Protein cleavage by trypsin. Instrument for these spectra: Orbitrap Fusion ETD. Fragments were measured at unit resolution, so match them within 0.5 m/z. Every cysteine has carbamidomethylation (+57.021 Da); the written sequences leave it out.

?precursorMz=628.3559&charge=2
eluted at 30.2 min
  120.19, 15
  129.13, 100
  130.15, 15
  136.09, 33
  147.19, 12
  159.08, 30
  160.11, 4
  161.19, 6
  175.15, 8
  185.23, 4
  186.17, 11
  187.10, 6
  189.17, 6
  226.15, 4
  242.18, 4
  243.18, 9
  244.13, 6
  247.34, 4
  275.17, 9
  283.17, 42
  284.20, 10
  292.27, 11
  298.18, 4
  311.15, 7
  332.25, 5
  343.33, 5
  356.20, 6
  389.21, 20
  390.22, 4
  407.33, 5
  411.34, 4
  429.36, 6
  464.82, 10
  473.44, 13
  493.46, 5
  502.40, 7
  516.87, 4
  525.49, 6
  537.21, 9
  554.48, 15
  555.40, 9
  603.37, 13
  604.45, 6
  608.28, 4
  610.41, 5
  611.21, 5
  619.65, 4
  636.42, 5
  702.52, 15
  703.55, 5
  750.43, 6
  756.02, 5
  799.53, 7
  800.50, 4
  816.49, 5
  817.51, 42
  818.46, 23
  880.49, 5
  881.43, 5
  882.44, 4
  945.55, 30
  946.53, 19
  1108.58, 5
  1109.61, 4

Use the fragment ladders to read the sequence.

The precursor at m/z 628.3559, charge 2+, has a neutral mass of 1254.697 Da.

The y-ion series, read from the C-terminus, with a start of 19.018 (water plus a proton):
y1 147.19: +128.17 = K/Q
y2 275.17: +127.98 = K/Q
y3 332.25: +57.08 = G
y4 389.21: +56.96 = G
y5 502.40: +113.19 = L/I
y6 603.37: +100.97 = T
y7 702.52: +99.15 = V
y8 817.51: +114.99 = D
y9 945.55: +128.04 = K/Q
y10 1108.58: +163.03 = Y
Gap from the last y ion to MH+: 147.12 = F

Beginning at a proton (1.007), read the b ions from the N-terminus:
b2 311.15: +310.14 = possibly F + Y, or M(+15.99) + Y
b 1109.61: +798.46 = residues left unassigned
From the end of the b ladder to the whole peptide (MH+, less water): 128.08 = K/Q

FYKDVTIGGKK matches; calculated mass 1254.697 Da. The ladders do not distinguish L from I or K from Q.

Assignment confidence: firm, 99%
Peak identities: 129.13 [y1-H2O]; 136.09 [imm Y]; 147.19 [y1]; 275.17 [y2]; 283.17 [a2]; 311.15 [b2]; 332.25 [y3]; 389.21 [y4]; 390.22 [y4+i]; 411.34 [a3]; 473.44 [y9^2]; 502.40 [y5]; 537.21 [b4-NH3]; 603.37 [y6]; 604.45 [y6+i]; 636.42 [b5-NH3]; 702.52 [y7]; 703.55 [y7+i]; 799.53 [y8-H2O]; 817.51 [y8]; 818.46 [y8+i]; 945.55 [y9]; 946.53 [y9+i]; 1108.58 [y10]; 1109.61 [b10]